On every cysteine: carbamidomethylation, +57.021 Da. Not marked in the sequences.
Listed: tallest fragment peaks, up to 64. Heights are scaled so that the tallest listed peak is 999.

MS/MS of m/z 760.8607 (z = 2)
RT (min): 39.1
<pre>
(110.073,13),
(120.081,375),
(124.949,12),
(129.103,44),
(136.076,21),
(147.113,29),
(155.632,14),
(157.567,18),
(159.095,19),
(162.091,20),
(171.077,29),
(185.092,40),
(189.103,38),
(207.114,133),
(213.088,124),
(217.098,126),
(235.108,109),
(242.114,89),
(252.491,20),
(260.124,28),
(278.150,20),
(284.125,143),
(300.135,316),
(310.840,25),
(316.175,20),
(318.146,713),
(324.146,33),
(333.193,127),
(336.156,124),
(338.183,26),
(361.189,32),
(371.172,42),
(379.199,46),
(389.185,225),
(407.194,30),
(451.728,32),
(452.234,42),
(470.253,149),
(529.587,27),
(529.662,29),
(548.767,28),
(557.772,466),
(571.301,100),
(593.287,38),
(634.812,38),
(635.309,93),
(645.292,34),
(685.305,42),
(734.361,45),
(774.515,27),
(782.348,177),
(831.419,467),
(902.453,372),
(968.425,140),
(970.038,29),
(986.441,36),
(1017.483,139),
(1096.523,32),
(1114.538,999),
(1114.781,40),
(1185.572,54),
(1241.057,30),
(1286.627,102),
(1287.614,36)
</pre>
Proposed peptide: FSTAPDAPYTHWK
Estimated probability: 99%
Runners-up: none
PTMs: none
Formula: C72H97N17O20
Precursor mass error: -1.8 ppm
Backbone bonds with an ion: 11 of 12
Source protein: Protein arginine N-methyltransferase 8 (PRMT8, Q9NR22)
Taxon: Homo sapiens
Neutral mass: 1519.707 Da
Fragment ions: {"147.113": "y(1)+", "333.193": "y(2)+", "470.253": "y(3)+", "571.301": "y(4)+", "734.361": "y(5)+", "831.419": "y(6)+", "902.453": "y(7)+", "451.728": "y(7)++", "1017.483": "y(8)+", "1114.538": "y(9)+", "557.772": "y(9)++", "1185.572": "y(10)+", "593.287": "y(10)++", "1286.627": "y(11)+", "235.108": "b(2)+", "336.156": "b(3)+", "407.194": "b(4)+", "129.103": "y(1)-H2O+", "1096.523": "y(9)-H2O+", "548.767": "y(9)-H2O++", "634.812": "y(11)-H2O++", "217.098": "b(2)-H2O+", "318.146": "b(3)-H2O+", "389.185": "b(4)-H2O+", "207.114": "a(2)+", "379.199": "a(4)+", "185.092": "PD-CO internal", "213.088": "PD internal", "242.114": "STA-H2O internal", "260.124": "STA internal", "284.125": "APD internal", "324.146": "HW internal", "645.292": "PDAPYT internal", "110.073": "immonium H", "120.081": "immonium F", "136.076": "immonium Y", "159.095": "immonium W"}

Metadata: Species sampled: Homo sapiens. These are HCD spectra.